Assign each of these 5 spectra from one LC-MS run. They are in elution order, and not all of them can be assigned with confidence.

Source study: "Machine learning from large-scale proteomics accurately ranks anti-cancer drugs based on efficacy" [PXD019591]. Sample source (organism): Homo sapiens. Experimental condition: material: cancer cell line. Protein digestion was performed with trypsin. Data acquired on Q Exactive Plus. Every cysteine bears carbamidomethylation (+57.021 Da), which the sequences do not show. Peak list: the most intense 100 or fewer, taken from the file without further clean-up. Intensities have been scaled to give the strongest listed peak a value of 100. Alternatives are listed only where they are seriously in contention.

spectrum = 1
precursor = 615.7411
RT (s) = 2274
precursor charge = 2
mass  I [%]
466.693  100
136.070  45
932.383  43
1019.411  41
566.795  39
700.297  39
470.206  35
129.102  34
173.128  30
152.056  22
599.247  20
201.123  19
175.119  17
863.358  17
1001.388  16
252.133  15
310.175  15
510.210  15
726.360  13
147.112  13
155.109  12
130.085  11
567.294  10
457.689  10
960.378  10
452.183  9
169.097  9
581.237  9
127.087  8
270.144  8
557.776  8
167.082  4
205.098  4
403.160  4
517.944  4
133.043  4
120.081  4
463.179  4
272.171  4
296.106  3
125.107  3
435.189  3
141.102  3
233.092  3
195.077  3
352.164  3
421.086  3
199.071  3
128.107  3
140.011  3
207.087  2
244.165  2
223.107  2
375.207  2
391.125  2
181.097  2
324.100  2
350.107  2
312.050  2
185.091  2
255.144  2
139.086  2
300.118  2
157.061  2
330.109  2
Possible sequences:
- LSS(ph)YTECYK (firm)
Identified fragments:
- 466.69: y7-H3PO4++
- 932.38: y7-H3PO4
- 1019.41: y8-H3PO4
- 700.30: y5
- 470.21: y3
- 129.10: y1-H2O
- 173.13: a2
- 599.25: y4
- 201.12: b2
- 863.36: y6
- 310.18: y2
- 510.21: y8-H3PO4++
- 147.11: y1
- 130.09: y1-NH3
- 581.24: y4-H2O
- 270.14: b3-H3PO4
- 133.04: imm. C(cam)
- 296.11: CY-CO internal
- 391.13: TEC internal
- 324.10: CY internal
- 350.11: b3-H2O

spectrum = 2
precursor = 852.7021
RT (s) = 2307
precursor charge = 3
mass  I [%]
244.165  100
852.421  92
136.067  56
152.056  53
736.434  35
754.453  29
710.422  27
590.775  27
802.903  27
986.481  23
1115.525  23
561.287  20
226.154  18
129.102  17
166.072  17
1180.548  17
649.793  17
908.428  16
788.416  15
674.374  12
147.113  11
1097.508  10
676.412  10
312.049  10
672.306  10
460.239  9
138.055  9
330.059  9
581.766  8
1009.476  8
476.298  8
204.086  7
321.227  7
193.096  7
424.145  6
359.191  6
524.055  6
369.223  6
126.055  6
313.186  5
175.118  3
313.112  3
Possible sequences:
- KPLHADMDTNGYET(ph)DNLTTDPK (firm)
Identified fragments:
- 244.17: y2
- 590.78: b11++
- 986.48: y9-H3PO4
- 1115.53: y10-H3PO4
- 561.29: y5
- 226.15: b2
- 129.10: y1-H2O
- 1180.55: b11
- 908.43: b8
- 788.42: y7
- 674.37: y6
- 147.11: y1
- 672.31: b12++
- 460.24: y4
- 581.77: b11-H2O++
- 1009.48: b9
- 476.30: b4
- 321.23: b3-H2O
- 359.19: y3

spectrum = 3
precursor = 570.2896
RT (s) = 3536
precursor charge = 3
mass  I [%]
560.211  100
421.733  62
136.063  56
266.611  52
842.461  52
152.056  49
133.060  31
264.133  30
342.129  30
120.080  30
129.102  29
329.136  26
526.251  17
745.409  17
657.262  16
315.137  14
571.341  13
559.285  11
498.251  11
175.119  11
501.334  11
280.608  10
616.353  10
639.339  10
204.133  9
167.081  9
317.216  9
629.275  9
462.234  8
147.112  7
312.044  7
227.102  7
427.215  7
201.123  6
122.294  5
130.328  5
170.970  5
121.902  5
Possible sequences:
- T(ph)PSPPPPIPEDIALGK (tentative)
- TPS(ph)PPPPIPEDIALGK (tentative)
The doubt is over which residue is modified.
Identified fragments for the first candidate:
- 560.21: b5
- 421.73: y8++
- 842.46: y8
- 342.13: PED internal
- 129.10: y1-H2O
- 526.25: PEDIA internal
- 745.41: y7
- 657.26: b6
- 559.29: b6-H3PO4
- 501.33: y5
- 616.35: y6
- 204.13: y2
- 317.22: y3
- 462.23: b5-H3PO4
- 147.11: y1

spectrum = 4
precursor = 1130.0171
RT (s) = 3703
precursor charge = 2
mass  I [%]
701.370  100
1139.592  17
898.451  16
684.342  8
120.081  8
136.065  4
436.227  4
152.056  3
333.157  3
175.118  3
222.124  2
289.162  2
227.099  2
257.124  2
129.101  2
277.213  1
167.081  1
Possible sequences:
- FGQAATM(ox)EGIGAIGGT(ph)PPAFNR (good)
Identified fragments:
- 701.37: y6
- 1139.59: y12-H3PO4
- 898.45: y9-H3PO4
- 684.34: y6-NH3
- 120.08: imm. F
- 436.23: y3
- 333.16: b3
- 175.12: y1
- 289.16: y2
- 257.12: GQA internal

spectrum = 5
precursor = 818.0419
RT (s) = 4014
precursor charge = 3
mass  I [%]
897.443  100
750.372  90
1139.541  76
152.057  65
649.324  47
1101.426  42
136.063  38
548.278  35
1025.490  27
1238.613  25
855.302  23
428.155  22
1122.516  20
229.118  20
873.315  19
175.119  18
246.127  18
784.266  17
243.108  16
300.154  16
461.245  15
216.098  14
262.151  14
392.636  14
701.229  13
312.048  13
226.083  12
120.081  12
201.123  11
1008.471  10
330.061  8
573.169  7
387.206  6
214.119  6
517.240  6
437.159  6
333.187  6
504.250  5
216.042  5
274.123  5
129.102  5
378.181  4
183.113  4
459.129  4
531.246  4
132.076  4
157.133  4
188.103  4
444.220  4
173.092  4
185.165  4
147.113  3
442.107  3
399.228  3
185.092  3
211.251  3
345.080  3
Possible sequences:
- NTY(ph)NQTALDIVNQFTTSQASR (firm)
Identified fragments:
- 897.44: y8
- 750.37: y7
- 1139.54: y10
- 649.32: y6
- 1101.43: b9
- 548.28: y5
- 1025.49: y9
- 1238.61: y11
- 855.30: b7-H2O
- 1122.52: y10-NH3
- 229.12: LD internal
- 873.32: b7
- 175.12: y1
- 784.27: b6-H2O
- 243.11: NQ internal
- 300.15: ALD internal
- 461.25: y4
- 216.10: b2
- 262.15: y2
- 701.23: b5
- 120.08: imm. F
- 201.12: LD-CO internal
- 1008.47: y9-NH3
- 573.17: b4
- 214.12: VN internal
- 333.19: y3
- 504.25: y9-H2O++
- 216.04: imm. Y(ph)
- 459.13: b3
- 531.25: y5-NH3
- 188.10: a2
- 444.22: y4-NH3
- 173.09: TA internal